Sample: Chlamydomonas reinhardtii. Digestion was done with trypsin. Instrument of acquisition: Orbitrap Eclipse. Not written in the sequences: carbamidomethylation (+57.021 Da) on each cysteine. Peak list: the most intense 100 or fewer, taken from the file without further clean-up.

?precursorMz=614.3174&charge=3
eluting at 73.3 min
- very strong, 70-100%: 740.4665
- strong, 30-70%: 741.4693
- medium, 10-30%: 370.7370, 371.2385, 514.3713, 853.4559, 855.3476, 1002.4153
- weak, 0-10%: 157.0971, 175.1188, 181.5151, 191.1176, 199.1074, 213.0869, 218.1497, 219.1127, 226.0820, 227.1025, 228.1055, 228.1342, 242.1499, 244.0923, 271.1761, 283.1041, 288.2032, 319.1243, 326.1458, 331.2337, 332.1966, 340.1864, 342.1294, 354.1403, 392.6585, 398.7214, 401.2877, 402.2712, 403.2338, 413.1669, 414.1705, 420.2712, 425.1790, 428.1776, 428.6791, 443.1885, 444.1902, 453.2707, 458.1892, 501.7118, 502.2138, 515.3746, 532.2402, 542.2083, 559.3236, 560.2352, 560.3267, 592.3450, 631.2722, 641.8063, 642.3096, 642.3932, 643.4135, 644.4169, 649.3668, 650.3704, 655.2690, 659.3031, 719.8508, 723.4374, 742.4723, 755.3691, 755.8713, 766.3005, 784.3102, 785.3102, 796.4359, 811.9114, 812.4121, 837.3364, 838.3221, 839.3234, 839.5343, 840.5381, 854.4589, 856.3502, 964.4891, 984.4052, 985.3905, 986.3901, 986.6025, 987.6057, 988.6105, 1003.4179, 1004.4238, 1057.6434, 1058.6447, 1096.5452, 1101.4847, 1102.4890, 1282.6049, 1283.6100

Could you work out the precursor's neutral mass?
Taking the proton mass 1.00728 off the m/z and then multiplying by 3 gives 1839.930 Da.

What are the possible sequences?
ENGAAPDEAFVPEILIR (99%)

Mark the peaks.
175.1188 [y1], 288.2032 [y2], 401.2877 [y3], 514.3713 [y4], 643.4135 [y5], 740.4665 [y6], 370.7370 [y6(2+)], 839.5343 [y7], 420.2712 [y7(2+)], 986.6025 [y8], 1057.6434 [y9], 244.0923 [b2], 443.1885 [b5], 655.2690 [b7], 784.3102 [b8], 855.3476 [b9], 1002.4153 [b10], 1101.4847 [b11], 271.1761 [y2-NH3], 723.4374 [y6-NH3], 226.0820 [b2-H2O], 283.1041 [b3-H2O], 354.1403 [b4-H2O], 425.1790 [b5-H2O], 766.3005 [b8-H2O], 837.3364 [b9-H2O], 838.3221 [b9-NH3], 984.4052 [b10-H2O], 985.3905 [b10-NH3], 191.1176 [internal-AF-CO], 199.1074 [internal-PE-CO], 213.0869 [internal-PD], 219.1127 [internal-AF], 227.1025 [internal-PE], 340.1864 [internal-PEI], 342.1294 [internal-PDE], 413.1669 [internal-APDE], 453.2707 [internal-PEIL], 560.2352 [internal-PDEAF], 659.3031 [internal-PDEAFV], 228.1055 [internal-PE isotope], 371.2385 [y6(2+) isotope], 414.1705 [internal-APDE isotope], 444.1902 [b5 isotope], 515.3746 [y4 isotope], 644.4169 [y5 isotope], 741.4693 [y6 isotope], 742.4723 [y6 2nd isotope], 785.3102 [b8 isotope], 839.3234 [b9-NH3 isotope], 840.5381 [y7 isotope], 856.3502 [b9 isotope], 986.3901 [b10-NH3 isotope], 987.6057 [y8 isotope], 988.6105 [y8 2nd isotope], 1003.4179 [b10 isotope], 1004.4238 [b10 2nd isotope], 1058.6447 [y9 isotope], 1102.4890 [b11 isotope]